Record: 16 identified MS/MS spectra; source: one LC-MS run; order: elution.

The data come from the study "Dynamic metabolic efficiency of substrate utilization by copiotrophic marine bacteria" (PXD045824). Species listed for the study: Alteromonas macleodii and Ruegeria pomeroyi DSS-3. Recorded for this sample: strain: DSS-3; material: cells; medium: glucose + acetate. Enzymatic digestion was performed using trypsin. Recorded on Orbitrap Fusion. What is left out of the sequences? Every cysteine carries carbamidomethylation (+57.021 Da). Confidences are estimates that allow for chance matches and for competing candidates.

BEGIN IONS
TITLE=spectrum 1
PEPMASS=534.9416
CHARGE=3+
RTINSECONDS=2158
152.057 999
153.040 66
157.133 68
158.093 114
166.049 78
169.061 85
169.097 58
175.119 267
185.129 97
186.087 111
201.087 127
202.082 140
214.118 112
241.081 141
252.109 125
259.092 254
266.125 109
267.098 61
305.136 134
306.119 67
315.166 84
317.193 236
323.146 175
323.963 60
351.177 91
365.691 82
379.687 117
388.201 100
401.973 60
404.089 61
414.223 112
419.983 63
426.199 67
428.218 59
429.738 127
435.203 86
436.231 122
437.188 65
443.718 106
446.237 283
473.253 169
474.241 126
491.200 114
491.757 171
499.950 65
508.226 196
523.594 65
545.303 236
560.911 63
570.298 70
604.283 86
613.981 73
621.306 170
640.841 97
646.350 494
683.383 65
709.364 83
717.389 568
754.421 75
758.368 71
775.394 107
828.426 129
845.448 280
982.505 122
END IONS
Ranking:
  ANHNAIHQATVEAAR (confidence 0.99)
Error: +0.4 ppm
Intensity explained: 61%
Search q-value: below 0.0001
Protein's organism: Ruegeria pomeroyi
Neutral mass: 1601.803 Da
Marked peaks: 157.133 internal AI-CO, 158.093 a2, 169.061 b2-NH3, 175.119 y1, 185.129 internal AI, 186.087 b2, 201.087 internal EA, 252.109 internal NH, 266.125 internal HQ, 305.136 b3-H2O, 306.119 b3-NH3, 315.166 y6-NH3++, 317.193 y3, 323.146 b3, 379.687 b7++, 414.223 y8-H2O++, 435.203 b8-NH3++, 436.231 internal HNAI, 437.188 b4, 443.718 b8++, 446.237 y4, 491.200 b5-NH3, 491.757 y9++, 508.226 b5, 545.303 y5, 604.283 b6-NH3, 621.306 b6, 640.841 y12++, 646.350 y6, 709.364 y13++, 717.389 y7, 758.368 b7, 828.426 y8-NH3, 845.448 y8, 982.505 y9

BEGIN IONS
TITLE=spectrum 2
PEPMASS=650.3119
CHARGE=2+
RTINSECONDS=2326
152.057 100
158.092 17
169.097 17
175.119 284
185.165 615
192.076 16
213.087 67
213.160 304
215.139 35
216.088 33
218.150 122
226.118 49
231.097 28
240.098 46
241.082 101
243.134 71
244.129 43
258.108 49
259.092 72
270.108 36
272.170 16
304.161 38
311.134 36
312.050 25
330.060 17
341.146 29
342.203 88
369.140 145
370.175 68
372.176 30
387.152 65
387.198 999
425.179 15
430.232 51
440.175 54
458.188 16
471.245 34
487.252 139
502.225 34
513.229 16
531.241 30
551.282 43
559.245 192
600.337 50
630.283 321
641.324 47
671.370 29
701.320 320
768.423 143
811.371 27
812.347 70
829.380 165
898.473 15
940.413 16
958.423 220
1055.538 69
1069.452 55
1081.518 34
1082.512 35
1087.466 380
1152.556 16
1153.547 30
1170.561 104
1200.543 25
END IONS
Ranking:
  VIEEQAAGDPDR (confidence 0.99)
Error: -0.8 ppm
Intensity explained: 78%
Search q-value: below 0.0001
Protein's organism: Ruegeria pomeroyi
Neutral mass: 1298.609 Da
Marked peaks: 158.092 y1-NH3, 175.119 y1, 185.165 a2, 213.087 internal DP, 213.160 b2, 215.139 internal IE-CO, 231.097 internal EE-CO, 240.098 internal EQ-H2O, 241.082 internal EE-H2O, 243.134 internal IE, 258.108 internal EQ, 259.092 internal EE, 270.108 internal GDP, 341.146 internal AGDP, 342.203 b3, 369.140 internal EEQ-H2O, 370.175 y3-NH3, 372.176 internal IEE, 387.152 internal EEQ, 387.198 y3, 458.188 internal EEQA, 471.245 b4, 502.225 y4, 559.245 y5, 630.283 y6, 701.320 y7, 811.371 y8-H2O, 812.347 y8-NH3, 829.380 y8, 940.413 y9-H2O, 958.423 y9, 1069.452 y10-H2O, 1087.466 y10, 1200.543 y11

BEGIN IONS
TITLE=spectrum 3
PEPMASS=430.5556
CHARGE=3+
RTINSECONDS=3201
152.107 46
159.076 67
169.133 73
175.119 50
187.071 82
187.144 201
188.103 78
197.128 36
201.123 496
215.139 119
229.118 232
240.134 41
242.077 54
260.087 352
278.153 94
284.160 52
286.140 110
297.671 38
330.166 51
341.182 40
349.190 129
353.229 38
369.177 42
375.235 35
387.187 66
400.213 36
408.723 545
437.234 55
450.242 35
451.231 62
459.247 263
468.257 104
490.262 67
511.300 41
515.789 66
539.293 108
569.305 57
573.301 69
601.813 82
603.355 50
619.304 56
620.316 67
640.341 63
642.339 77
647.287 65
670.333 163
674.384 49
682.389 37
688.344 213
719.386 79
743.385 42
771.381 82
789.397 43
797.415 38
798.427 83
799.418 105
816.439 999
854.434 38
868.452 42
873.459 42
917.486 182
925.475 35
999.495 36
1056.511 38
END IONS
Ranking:
  SGDLTPVRDAMK (confidence 0.99)
Error: +0.3 ppm
Intensity explained: 75%
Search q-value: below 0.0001
Protein's organism: Ruegeria pomeroyi
Neutral mass: 1288.645 Da
Marked peaks: 159.076 internal DA-CO, 169.133 internal PV-CO, 187.071 internal DA, 187.144 internal LT-CO, 197.128 internal PV, 201.123 internal DL-CO, 215.139 internal LT, 229.118 internal DL, 242.077 b3-H2O, 260.087 b3, 278.153 y2, 286.140 internal GDL, 330.166 internal DLT, 349.190 y3, 353.229 internal PVR, 387.187 internal GDLT, 400.213 y7-NH3++, 408.723 y7++, 450.242 y8-H2O++, 459.247 y8++, 468.257 internal PVRD, 515.789 y9++, 539.293 internal PVRDA, 573.301 y10++, 601.813 y11++, 620.316 y5, 670.333 b7, 719.386 y6, 798.427 y7-H2O, 799.418 y7-NH3, 816.439 y7, 917.486 y8

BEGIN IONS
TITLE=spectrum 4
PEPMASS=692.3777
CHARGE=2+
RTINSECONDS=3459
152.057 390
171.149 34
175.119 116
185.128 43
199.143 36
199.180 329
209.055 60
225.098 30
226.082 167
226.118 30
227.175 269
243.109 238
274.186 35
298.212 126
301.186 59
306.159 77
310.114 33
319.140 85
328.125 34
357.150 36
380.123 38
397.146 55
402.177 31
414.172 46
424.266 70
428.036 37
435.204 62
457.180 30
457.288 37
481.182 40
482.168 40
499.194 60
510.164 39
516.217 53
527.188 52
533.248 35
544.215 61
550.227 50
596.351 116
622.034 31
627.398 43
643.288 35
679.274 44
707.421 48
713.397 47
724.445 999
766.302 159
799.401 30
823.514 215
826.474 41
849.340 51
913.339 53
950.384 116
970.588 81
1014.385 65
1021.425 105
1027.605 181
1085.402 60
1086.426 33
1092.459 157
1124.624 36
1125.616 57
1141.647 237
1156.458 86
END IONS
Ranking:
  NQNGFVPGIRPGK (confidence 0.99)
Error: -0.7 ppm
Intensity explained: 45%
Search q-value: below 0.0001
Protein's organism: Ruegeria pomeroyi
Neutral mass: 1382.741 Da
Marked peaks: 225.098 b2-H2O, 226.082 b2-NH3, 243.109 b2, 301.186 y3, 319.140 internal NGF, 357.150 b3, 397.146 b4-NH3, 414.172 b4, 424.266 internal PGIR, 457.288 y4, 544.215 b5-NH3, 627.398 y6, 643.288 b6-NH3, 707.421 y7-NH3, 724.445 y7, 823.514 y8, 970.588 y9, 1027.605 y10, 1124.624 y11-NH3, 1141.647 y11
Probable co-eluting peptide: LLAATM[Oxidation]SEDEMR, charge 2, m/z 691.82; its peaks: 175.119 y1, 227.175 b2, 298.212 b3, 306.159 y2, 435.204 y3, 550.227 y4, 679.274 y5, 766.302 y6, 913.339 y7, 1014.385 y8, 1156.458 y10

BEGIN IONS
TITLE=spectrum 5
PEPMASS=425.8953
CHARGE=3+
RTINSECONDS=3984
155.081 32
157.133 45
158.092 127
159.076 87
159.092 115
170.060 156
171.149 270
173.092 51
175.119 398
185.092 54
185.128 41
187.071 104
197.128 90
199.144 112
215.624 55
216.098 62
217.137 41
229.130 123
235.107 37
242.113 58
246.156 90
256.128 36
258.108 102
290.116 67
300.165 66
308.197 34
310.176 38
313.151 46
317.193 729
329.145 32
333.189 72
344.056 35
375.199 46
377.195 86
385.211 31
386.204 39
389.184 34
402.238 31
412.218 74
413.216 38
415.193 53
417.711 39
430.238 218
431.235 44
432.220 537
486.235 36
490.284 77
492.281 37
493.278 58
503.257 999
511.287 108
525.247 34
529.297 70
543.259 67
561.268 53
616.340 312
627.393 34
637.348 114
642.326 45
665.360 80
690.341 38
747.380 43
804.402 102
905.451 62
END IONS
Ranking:
  VVATTGMIADAAR (confidence 0.99)
Error: -0.9 ppm
Intensity explained: 69%
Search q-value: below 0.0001
Protein's organism: Ruegeria pomeroyi
Neutral mass: 1274.664 Da
Marked peaks: 155.081 internal AT-H2O, 157.133 internal IA-CO, 158.092 y1-NH3, 159.076 internal TG, 171.149 a2, 173.092 internal AT, 175.119 y1, 185.128 internal IA, 187.071 internal AD, 199.144 b2, 229.130 y2-NH3, 246.156 y2, 258.108 internal ADA, 290.116 internal TGM, 300.165 y3-NH3, 317.193 y3, 329.145 internal ADAA, 415.193 y4-NH3, 432.220 y4, 486.235 y5-NH3, 503.257 y5, 511.287 b6-H2O, 529.297 b6, 616.340 y6, 642.326 b7-H2O, 747.380 y7, 804.402 y8, 905.451 y9

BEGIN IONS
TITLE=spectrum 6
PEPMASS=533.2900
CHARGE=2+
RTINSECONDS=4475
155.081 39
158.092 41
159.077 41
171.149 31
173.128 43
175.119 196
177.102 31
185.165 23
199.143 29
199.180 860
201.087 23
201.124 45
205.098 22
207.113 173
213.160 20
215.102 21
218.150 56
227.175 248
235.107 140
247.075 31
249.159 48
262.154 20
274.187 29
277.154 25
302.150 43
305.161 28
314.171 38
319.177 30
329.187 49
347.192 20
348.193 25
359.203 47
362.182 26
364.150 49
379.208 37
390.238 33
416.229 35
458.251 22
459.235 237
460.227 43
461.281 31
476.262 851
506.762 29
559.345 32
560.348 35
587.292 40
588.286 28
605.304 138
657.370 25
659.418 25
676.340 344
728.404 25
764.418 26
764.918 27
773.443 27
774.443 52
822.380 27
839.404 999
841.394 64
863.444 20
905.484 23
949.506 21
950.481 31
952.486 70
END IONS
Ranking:
  LIYAEPGFR (confidence 0.99)
Error: -0.0 ppm
Intensity explained: 80%
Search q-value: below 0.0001
Protein's organism: Ruegeria pomeroyi
Neutral mass: 1064.565 Da
Marked peaks: 155.081 internal PG, 158.092 y1-NH3, 175.119 y1, 177.102 internal GF-CO, 199.180 a2, 201.087 internal AE, 205.098 internal GF, 207.113 internal YA-CO, 227.175 b2, 235.107 internal YA, 249.159 internal IY-CO, 277.154 internal IY, 302.150 internal PGF, 305.161 y2-NH3, 348.193 internal IYA, 362.182 y3-NH3, 364.150 internal YAE, 379.208 y3, 390.238 b3, 458.251 y4-H2O, 459.235 y4-NH3, 476.262 y4, 587.292 y5-H2O, 605.304 y5, 676.340 y6, 822.380 y7-NH3, 839.404 y7, 952.486 y8

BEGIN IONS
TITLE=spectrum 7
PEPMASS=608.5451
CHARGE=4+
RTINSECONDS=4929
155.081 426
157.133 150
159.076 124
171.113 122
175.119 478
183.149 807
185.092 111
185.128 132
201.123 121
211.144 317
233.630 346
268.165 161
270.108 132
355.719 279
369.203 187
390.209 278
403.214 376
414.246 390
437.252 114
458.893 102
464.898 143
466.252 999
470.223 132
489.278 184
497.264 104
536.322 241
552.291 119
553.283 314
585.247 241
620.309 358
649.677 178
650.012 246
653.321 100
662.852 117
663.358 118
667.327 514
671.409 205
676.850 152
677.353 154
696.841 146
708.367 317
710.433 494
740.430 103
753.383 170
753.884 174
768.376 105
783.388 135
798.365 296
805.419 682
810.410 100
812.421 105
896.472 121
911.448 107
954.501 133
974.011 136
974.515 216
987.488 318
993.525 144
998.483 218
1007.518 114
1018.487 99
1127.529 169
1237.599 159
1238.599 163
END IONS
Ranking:
  GAPGLSDDVKNLHESLMNSPGHR (confidence 0.90)
Error: -8.1 ppm
Intensity explained: 29%
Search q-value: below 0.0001
Protein's organism: Ruegeria pomeroyi
Neutral mass: 2430.151 Da
Marked peaks: 175.119 y1, 233.630 y4++, 268.165 internal PGL, 369.203 y3, 466.252 y4, 470.223 internal PGLSD, 553.283 y5, 667.327 y6, 768.376 y21+++, 798.365 y7, 810.410 y14++, 911.448 y8, 998.483 y9, 1018.487 y18++, 1127.529 y10

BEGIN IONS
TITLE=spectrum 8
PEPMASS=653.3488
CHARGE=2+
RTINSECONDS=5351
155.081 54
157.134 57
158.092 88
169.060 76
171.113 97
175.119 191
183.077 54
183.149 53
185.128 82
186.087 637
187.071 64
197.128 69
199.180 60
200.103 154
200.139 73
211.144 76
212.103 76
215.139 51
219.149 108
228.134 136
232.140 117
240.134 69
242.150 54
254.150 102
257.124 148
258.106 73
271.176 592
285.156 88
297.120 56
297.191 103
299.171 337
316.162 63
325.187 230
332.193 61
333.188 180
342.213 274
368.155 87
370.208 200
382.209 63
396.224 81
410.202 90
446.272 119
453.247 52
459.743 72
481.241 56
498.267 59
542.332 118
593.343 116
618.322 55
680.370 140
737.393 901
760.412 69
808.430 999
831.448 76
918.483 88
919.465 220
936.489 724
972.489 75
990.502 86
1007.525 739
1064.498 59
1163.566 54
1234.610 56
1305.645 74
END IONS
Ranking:
  AGGLAQAGSFLTGR (confidence 0.99)
Error: -0.5 ppm
Intensity explained: 76%
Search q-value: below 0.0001
Protein's organism: Ruegeria pomeroyi
Neutral mass: 1304.683 Da
Marked peaks: 157.134 internal LA-CO, 158.092 a3, 171.113 internal GL, 175.119 y1, 185.128 internal LA, 186.087 b3, 197.128 internal LT-H2O, 200.103 internal AQ, 215.139 internal LT, 228.134 internal GGL, 232.140 y2, 242.150 internal GLA, 257.124 internal QAG, 271.176 a4, 299.171 b4, 316.162 y3-NH3, 333.188 y3, 342.213 a5, 370.208 b5, 446.272 y4, 459.743 y9-H2O++, 481.241 b6-NH3, 498.267 b6, 593.343 y5, 680.370 y6, 737.393 y7, 808.430 y8, 918.483 y9-H2O, 919.465 y9-NH3, 936.489 y9, 990.502 y10-NH3, 1007.525 y10

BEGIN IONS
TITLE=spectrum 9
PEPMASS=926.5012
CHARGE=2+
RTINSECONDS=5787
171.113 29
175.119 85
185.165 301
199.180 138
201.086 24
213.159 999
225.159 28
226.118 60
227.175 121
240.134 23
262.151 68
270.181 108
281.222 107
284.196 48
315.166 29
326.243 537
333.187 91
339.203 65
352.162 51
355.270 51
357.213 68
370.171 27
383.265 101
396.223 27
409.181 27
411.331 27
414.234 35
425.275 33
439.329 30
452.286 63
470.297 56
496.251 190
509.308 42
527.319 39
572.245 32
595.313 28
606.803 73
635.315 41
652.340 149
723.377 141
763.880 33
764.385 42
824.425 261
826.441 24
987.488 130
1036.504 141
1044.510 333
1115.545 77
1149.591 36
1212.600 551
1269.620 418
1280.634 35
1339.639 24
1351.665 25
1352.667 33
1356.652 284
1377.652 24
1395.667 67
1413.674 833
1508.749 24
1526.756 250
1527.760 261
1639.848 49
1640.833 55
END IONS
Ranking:
  VLIIGSGPAGYTAGVYASR (confidence 0.99)
Error: -0.6 ppm
Intensity explained: 83%
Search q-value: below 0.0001
Protein's organism: Ruegeria pomeroyi
Neutral mass: 1850.988 Da
Marked peaks: 171.113 internal IG, 175.119 y1, 185.165 a2, 199.180 internal LI-CO, 213.159 b2, 226.118 internal GPA, 227.175 internal LI, 262.151 y2, 284.196 internal IIG, 315.166 internal IGSG, 326.243 b3, 333.187 y3, 411.331 a4, 439.329 b4, 496.251 y4, 595.313 y5, 606.803 y12++, 635.315 y13++, 652.340 y6, 723.377 y7, 763.880 y16++, 764.385 y16++ M+1, 824.425 y8, 987.488 y9, 1044.510 y10, 1115.545 y11, 1212.600 y12, 1269.620 y13, 1356.652 y14, 1395.667 y15-H2O, 1413.674 y15, 1508.749 y16-H2O, 1526.756 y16, 1527.760 y16 M+1, 1639.848 y17

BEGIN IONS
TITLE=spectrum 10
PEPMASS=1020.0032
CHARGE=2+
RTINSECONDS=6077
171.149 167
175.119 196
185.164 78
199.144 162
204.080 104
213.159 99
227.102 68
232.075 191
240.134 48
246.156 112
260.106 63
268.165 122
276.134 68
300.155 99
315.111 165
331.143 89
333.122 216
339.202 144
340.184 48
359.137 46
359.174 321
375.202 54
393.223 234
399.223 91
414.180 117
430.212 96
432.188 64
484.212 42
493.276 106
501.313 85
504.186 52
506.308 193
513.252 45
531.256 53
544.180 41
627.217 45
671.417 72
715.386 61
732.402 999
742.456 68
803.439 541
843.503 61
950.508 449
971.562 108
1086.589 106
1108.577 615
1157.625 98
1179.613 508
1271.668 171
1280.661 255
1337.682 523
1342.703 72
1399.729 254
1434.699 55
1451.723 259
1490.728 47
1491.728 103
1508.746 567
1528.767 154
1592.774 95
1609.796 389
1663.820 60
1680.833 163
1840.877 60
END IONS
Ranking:
  VVCATGNGTASAFAPEIFAR (confidence 0.99)
Error: -1.2 ppm
Intensity explained: 76%
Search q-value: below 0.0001
Protein's organism: Ruegeria pomeroyi
Neutral mass: 2037.992 Da
Marked peaks: 171.149 a2, 175.119 y1, 199.144 b2, 204.080 internal CA-CO, 227.102 internal PE, 232.075 internal CA, 246.156 y2, 260.106 internal VC, 315.111 internal CAT-H2O, 331.143 internal VCA, 333.122 internal CAT, 340.184 internal PEI, 359.174 b3, 393.223 y3, 430.212 b4, 432.188 internal VCAT, 506.308 y4, 513.252 b5-H2O, 531.256 b5, 732.402 y6, 803.439 y7, 950.508 y8, 1108.577 y10, 1179.613 y11, 1280.661 y12, 1337.682 y13, 1434.699 y14-NH3, 1451.723 y14, 1490.728 y15-H2O, 1491.728 y15-NH3, 1508.746 y15, 1592.774 y16-NH3, 1609.796 y16, 1663.820 y17-NH3, 1680.833 y17, 1840.877 y18

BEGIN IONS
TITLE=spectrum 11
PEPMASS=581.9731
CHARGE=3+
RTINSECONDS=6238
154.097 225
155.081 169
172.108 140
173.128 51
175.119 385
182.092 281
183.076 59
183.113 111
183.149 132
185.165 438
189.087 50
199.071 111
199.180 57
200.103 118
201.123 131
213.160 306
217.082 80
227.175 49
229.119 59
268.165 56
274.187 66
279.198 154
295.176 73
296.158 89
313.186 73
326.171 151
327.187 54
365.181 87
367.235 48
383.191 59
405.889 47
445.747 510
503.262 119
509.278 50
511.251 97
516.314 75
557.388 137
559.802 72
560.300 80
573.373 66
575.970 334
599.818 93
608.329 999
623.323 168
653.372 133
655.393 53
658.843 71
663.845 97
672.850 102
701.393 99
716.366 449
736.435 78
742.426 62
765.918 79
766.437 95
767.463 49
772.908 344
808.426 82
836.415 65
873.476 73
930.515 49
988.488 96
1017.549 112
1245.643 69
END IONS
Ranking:
  QALSEPLDMSDLLRR (confidence 0.99)
Error: -0.6 ppm
Intensity explained: 68%
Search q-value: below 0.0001
Protein's organism: Ruegeria pomeroyi
Neutral mass: 1742.897 Da
Marked peaks: 172.108 a2, 173.128 internal LS-CO, 175.119 y1, 182.092 b2-H2O, 183.076 b2-NH3, 183.113 internal LS-H2O, 189.087 internal SE-CO, 199.071 internal SE-H2O, 199.180 internal LL-CO, 200.103 b2, 201.123 internal LS, 217.082 internal SE, 227.175 internal LL, 229.119 internal LD, 279.198 y4++, 295.176 b3-H2O, 296.158 b3-NH3, 313.186 b3, 326.171 internal PLD, 383.191 b4-NH3, 445.747 y7++, 503.262 y8++, 511.251 b5-H2O, 557.388 y4, 559.802 y9++, 560.300 y9++ M+1, 575.970 p-H2O+++, 599.818 y10-NH3++, 608.329 y10++, 655.393 y5-NH3, 663.845 y11-H2O++, 672.850 y11++, 716.366 y12++, 742.426 y6-NH3, 772.908 y13++, 808.426 y14++, 836.415 b8-H2O, 988.488 y8-NH3

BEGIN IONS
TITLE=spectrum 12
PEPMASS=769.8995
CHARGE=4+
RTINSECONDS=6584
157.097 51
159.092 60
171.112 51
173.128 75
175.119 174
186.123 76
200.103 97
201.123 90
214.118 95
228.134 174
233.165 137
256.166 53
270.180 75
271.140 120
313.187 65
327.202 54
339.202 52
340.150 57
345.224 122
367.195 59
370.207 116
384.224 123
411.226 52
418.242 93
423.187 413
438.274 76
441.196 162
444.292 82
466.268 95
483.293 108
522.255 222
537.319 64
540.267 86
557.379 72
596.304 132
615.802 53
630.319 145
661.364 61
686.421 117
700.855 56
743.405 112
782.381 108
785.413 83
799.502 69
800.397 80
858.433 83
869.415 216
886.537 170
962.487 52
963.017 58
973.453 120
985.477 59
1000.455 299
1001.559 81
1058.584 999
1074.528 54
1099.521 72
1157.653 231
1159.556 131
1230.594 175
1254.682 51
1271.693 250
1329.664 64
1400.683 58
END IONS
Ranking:
  FIKQQYQTNAAALAQAVASVDDLPDKDR (confidence 0.90)
Error: +2.1 ppm
Intensity explained: 30%
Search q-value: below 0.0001
Protein's organism: Ruegeria pomeroyi
Neutral mass: 3075.569 Da
Marked peaks: 175.119 y1, 186.123 b3-H2O++, 214.118 internal AAA, 233.165 a2, 256.166 internal AAL, 271.140 internal AQA, 313.187 internal LAQ, 327.202 internal AAAL, 370.207 internal AQAV, 384.224 internal ALAQ, 418.242 y3, 441.196 internal DDLP, 615.802 y11++, 630.319 y5, 700.855 y13++, 743.405 y6, 800.397 y15++, 858.433 y7, 973.453 y8, 1159.556 y10, 1230.594 y11, 1329.664 y12, 1400.683 y13

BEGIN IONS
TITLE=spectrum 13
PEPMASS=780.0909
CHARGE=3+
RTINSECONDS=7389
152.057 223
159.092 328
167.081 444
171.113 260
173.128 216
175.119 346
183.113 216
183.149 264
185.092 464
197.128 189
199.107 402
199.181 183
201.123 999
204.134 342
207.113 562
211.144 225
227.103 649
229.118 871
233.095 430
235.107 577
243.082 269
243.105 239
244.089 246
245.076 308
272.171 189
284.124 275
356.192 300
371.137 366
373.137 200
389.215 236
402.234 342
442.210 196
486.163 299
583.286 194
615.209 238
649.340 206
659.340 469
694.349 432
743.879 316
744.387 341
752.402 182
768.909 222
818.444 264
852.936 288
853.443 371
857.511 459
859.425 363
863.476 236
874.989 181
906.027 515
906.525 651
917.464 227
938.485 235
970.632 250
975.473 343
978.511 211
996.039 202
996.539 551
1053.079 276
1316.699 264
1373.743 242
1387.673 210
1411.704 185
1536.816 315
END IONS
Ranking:
  YAIGNALVYGPLKDTLGFGNVR (confidence 0.90)
Error: +1.2 ppm
Intensity explained: 16%
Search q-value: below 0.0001
Protein's organism: Ruegeria pomeroyi
Neutral mass: 2337.251 Da
Marked peaks: 175.119 y1, 207.113 a2, 235.107 b2, 649.340 y6, 768.909 y14++, 818.444 y15++, 863.476 y8, 874.989 y16++, 996.039 y19++, 1373.743 y13, 1536.816 y14

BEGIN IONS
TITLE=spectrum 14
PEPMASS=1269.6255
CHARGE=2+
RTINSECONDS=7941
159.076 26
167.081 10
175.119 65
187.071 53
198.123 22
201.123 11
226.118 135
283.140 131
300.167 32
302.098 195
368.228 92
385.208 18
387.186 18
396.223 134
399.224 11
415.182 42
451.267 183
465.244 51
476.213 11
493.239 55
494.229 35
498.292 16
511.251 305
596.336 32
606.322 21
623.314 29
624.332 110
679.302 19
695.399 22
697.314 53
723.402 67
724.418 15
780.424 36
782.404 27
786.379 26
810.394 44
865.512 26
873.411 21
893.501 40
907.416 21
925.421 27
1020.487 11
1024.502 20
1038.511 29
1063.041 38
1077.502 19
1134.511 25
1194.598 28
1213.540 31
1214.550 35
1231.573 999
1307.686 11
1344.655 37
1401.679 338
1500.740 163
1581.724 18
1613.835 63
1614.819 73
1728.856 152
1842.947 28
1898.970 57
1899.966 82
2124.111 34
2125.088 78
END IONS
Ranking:
  DADLPQGIDIVGIPGGFSYGDYLR (confidence 0.99)
Error: -2.9 ppm
Intensity explained: 82%
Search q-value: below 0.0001
Protein's organism: Ruegeria pomeroyi
Neutral mass: 2537.236 Da
Marked peaks: 159.076 a2, 175.119 y1, 187.071 b2, 198.123 internal PQ-CO, 226.118 internal PQ, 283.140 internal PQG, 302.098 b3, 385.208 internal DIVG, 387.186 a4, 396.223 internal LPQG, 399.224 internal GIDI, 415.182 b4, 451.267 y3, 494.229 b5-H2O, 511.251 internal PQGID, 623.314 y5, 624.332 internal PQGIDI, 679.302 b7-H2O, 697.314 b7, 782.404 a8, 786.379 y6, 810.394 b8, 873.411 y7, 907.416 b9-H2O, 925.421 b9, 1020.487 y8, 1038.511 b10, 1077.502 y9, 1134.511 y10, 1194.598 b12, 1214.550 y11-NH3, 1231.573 y11, 1307.686 b13, 1344.655 y12, 1401.679 y13, 1500.740 y14, 1613.835 y15, 1728.856 y16, 1898.970 y18, 1899.966 y18 M+1

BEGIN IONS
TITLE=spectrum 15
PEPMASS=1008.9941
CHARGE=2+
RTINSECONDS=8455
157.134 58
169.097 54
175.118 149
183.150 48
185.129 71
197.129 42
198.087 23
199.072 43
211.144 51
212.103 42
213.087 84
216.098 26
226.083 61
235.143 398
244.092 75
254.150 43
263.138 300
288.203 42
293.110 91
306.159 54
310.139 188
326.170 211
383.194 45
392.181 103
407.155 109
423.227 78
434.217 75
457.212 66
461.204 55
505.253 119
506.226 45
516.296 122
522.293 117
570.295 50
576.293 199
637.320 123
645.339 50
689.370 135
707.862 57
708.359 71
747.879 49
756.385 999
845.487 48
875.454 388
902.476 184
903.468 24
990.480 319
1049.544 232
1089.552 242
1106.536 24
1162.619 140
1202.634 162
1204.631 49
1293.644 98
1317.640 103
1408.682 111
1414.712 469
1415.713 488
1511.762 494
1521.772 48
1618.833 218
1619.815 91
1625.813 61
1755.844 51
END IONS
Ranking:
  VYENPPDLVDWLAAQMR (confidence 0.99)
Error: -1.9 ppm
Intensity explained: 75%
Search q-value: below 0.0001
Protein's organism: Ruegeria pomeroyi
Neutral mass: 2015.974 Da
Marked peaks: 157.134 internal LA-CO, 175.118 y1, 185.129 internal LA, 212.103 internal NP, 213.087 internal PD, 216.098 internal EN-CO, 226.083 internal EN-H2O, 235.143 a2, 244.092 internal EN, 263.138 b2, 293.110 internal YE, 306.159 y2, 310.139 internal PPD, 326.170 internal PDL, 392.181 b3, 407.155 internal YEN, 434.217 y3, 505.253 y4, 506.226 b4, 522.293 internal PPDLV, 576.293 y5, 637.320 internal PPDLVD, 689.370 y6, 707.862 y12++, 708.359 y12++ M+1, 747.879 y13-NH3++, 756.385 y13++, 875.454 y7, 990.480 y8, 1089.552 y9, 1202.634 y10, 1414.712 y12, 1415.713 y12 M+1, 1511.762 y13, 1625.813 y14

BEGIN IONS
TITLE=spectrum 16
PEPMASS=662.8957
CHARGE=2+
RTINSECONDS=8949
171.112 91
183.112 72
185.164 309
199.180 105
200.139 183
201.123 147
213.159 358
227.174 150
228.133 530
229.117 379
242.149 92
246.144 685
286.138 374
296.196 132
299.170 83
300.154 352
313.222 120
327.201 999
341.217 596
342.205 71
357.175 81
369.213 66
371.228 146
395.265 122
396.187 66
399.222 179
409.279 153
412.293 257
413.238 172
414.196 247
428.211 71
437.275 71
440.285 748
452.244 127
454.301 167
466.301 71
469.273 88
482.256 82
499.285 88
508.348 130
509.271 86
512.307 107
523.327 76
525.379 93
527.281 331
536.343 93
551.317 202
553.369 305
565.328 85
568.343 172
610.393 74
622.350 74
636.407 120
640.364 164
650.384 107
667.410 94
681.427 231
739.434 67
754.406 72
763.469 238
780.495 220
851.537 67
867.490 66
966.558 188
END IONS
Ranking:
  VLNLIGAVADILN (confidence 0.99)
Error: +0.5 ppm
Intensity explained: 70%
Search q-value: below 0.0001
Protein's organism: Ruegeria pomeroyi
Neutral mass: 1323.777 Da
Marked peaks: 171.112 internal IG, 185.164 a2, 199.180 internal LI-CO, 213.159 b2, 227.174 internal LI, 228.133 y2-H2O, 229.117 y2-NH3, 242.149 internal IGA, 246.144 y2, 286.138 internal VAD, 299.170 internal GAVA, 300.154 internal ADI, 327.201 b3, 341.217 y3-H2O, 342.205 y3-NH3, 357.175 internal AVAD, 399.222 internal VADI, 412.293 a4, 413.238 internal ADIL, 440.285 b4, 454.301 internal LNLI, 527.281 y5-H2O, 536.343 b5-NH3, 553.369 b5, 610.393 b6, 681.427 b7, 754.406 y8-H2O, 763.469 b8-NH3, 780.495 b8, 851.537 b9, 867.490 y9-H2O, 966.558 b10